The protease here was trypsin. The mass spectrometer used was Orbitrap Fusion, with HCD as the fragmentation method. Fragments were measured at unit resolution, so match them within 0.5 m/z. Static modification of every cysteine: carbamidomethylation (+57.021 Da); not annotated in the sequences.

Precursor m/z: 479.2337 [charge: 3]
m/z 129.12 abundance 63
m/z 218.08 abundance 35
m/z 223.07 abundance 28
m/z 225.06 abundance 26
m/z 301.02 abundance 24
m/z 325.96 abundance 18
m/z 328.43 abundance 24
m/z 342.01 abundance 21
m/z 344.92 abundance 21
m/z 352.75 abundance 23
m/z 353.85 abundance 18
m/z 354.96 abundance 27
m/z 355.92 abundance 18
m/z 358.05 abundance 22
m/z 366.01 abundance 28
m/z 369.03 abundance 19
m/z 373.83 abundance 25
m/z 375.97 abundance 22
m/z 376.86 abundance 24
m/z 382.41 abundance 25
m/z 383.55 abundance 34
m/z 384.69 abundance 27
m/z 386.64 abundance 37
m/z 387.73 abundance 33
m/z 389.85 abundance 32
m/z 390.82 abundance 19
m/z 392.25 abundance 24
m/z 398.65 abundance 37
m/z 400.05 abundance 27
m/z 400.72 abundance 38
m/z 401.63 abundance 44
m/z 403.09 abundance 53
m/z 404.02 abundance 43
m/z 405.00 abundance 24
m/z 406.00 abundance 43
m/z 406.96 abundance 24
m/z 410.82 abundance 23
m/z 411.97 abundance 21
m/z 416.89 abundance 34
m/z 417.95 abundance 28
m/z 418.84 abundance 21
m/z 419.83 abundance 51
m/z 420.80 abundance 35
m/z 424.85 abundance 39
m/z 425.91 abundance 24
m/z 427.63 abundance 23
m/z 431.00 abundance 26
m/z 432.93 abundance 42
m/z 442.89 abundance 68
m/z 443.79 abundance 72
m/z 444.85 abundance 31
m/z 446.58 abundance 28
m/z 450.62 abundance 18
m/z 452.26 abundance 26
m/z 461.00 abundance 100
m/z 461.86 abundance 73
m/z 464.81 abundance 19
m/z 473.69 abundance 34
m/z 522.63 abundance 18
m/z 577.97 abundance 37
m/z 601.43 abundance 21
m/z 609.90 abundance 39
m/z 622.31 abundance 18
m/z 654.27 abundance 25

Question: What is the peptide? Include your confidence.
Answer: KAEGADVERM[+15.9949]DAK
Confidence: high, 98%
Other possibilities: none

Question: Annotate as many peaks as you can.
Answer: 129.12 = y1-H2O, 432.93 = y7²⁺, 609.90 = b11²⁺, 400.72 = b8²⁺, 218.08 = y2, 383.55 = y6²⁺

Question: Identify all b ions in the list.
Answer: b8 and b11.

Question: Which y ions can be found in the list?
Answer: y2, y6 and y7.